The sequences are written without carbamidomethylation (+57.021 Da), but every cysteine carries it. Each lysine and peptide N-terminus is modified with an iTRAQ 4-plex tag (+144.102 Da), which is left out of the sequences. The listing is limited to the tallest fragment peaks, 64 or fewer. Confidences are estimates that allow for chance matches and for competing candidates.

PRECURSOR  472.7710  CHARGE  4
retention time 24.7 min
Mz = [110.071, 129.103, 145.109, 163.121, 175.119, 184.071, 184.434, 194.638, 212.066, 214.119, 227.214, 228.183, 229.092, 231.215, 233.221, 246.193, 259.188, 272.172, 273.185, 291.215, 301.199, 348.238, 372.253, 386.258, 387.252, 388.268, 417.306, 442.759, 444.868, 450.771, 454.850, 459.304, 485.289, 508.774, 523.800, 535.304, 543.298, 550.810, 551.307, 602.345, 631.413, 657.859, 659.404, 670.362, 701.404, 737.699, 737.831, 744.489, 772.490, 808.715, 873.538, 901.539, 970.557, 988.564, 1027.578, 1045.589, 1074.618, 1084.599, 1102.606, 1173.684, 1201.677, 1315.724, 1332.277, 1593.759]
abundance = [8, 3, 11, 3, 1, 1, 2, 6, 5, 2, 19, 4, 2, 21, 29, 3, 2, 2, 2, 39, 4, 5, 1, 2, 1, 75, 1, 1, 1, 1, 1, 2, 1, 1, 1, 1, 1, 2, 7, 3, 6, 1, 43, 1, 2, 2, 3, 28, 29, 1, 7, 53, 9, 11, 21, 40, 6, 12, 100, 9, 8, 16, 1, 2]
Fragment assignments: 145.109 -> whole tag, 194.638 -> y_2²⁺, 214.119 -> int. VN, 229.092 -> int. NN, 273.185 -> b_2²⁺, 291.215 -> y_1, 388.268 -> y_2, 417.306 -> b_1, 442.759 -> b_5-NH3²⁺, 459.304 -> y_3, 543.298 -> b_8-NH3²⁺, 631.413 -> a_3, 659.404 -> b_3, 670.362 -> y_5-NH3, 772.490 -> b_4, 873.538 -> a_5, 901.539 -> b_5, 970.557 -> b_6-H2O, 988.564 -> b_6, 1027.578 -> b_7-H2O, 1045.589 -> b_7, 1074.618 -> a_8, 1084.599 -> b_8-H2O, 1102.606 -> b_8, 1173.684 -> a_9, 1201.677 -> b_9, 1315.724 -> b_10
Sequence: KQNLESGGVNNAPK
Reliability: 99%
Formula: C72[13C]9H138N23[15N]3O25; Monoisotopic mass: 1887.0539 Da; Bond coverage: 13 of 13; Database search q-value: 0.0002; Measured neutral mass: 1887.055 Da; Order taken from the database: none

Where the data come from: Sample origin: Neisseria gonorrhoeae. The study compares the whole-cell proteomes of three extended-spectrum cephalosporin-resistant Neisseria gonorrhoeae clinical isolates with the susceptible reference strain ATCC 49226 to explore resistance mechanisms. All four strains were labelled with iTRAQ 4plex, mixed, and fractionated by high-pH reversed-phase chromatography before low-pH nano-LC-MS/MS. Conditions of this sample: material: cells; medium: GC agar; time: 20 h growth; extract: whole-cell lysate, tryptic peptides; itraq channels: reference strain ATCC 49226 (114) and three cephalosporin-resistant clinical isolates (115, 116, 117). Proteolysis was carried out with trypsin. Mass spectrometer used: Q Exactive.